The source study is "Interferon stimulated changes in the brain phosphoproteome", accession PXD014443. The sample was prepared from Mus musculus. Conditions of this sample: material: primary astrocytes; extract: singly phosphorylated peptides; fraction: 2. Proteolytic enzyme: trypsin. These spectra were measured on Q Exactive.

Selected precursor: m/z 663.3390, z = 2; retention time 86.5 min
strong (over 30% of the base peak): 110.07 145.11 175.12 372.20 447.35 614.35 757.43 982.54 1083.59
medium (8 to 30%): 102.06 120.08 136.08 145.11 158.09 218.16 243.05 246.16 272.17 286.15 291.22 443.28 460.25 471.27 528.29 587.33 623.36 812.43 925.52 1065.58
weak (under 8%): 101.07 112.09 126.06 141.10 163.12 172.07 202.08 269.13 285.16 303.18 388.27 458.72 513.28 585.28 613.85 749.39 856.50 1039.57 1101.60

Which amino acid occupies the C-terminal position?
R (arginine).

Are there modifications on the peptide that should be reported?
Yep: an iTRAQ 4-plex tag on the N-terminus and phosphorylation on S3.

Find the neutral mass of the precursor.
Take the m/z, subtract 1.00728, multiply what remains by 2, and you get 1324.663 Da.

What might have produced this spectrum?
[iTRAQ4plex]-TGS[Phospho]VGIGNLQR
Conf.: 0.99

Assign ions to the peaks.
Q immonium 101.07, R-NH3 immonium 112.09, intact tag 145.11, y1-NH3 158.09, int. GN 172.07, y1 175.12, a1 218.16, b1 246.16, int. IGN 285.16, y2-NH3 286.15, b2 303.18, b3-H3PO4 372.20, b4-H3PO4 471.27, y4-NH3 513.28, b5-H3PO4 528.29, y5 587.33, precursor-H3PO4^2 614.35, y7 757.43, b8-H3PO4 812.43, y8 856.50, b9-H3PO4 925.52, y10-H3PO4 982.54

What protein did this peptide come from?
Plakophilin-4 (Pkp4, Q68FH0), residues 444 to 454.

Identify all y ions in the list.
y1, y5, y7 and y8.